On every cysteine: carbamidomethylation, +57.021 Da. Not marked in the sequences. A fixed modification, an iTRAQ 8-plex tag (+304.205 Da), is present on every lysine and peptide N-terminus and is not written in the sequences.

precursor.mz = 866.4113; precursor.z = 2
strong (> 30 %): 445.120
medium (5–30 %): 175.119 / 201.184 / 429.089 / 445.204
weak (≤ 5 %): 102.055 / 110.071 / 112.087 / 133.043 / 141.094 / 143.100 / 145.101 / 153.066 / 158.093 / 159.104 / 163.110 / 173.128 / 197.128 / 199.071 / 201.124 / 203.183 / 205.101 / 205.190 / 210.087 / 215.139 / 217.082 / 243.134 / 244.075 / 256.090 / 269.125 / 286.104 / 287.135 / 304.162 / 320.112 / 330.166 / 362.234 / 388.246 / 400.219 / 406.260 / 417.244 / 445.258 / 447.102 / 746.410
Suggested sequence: TCM[+15.9949]GSESLELER 90%
Formula: C62[13C]7H118N19[15N]O27S2
Mass error: -2.4 ppm
Bonds covered: 5 of 11
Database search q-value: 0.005
Neutral mass: 1730.808 Da
Peak labels:
175.12 → y1
158.09 → y1-17
417.24 → y3
102.06 → imm(E)
112.09 → imm(R-17)
304.16 → y2
746.41 → y6
400.22 → y3-17
287.14 → y2-17
133.04 → imm(C(cam))
406.26 → b1

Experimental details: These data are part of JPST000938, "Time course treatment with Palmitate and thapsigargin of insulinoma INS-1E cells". In terms of species, the sample is from Rattus rattus. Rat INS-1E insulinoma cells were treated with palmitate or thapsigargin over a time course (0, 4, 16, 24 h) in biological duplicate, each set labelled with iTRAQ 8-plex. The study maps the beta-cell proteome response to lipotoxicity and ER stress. Recorded for this sample: material: INS-1E insulinoma cells; strain: INS-1E. Protease used: trypsin. Fragmentation by HCD; spectra measured on LTQ Orbitrap Velos.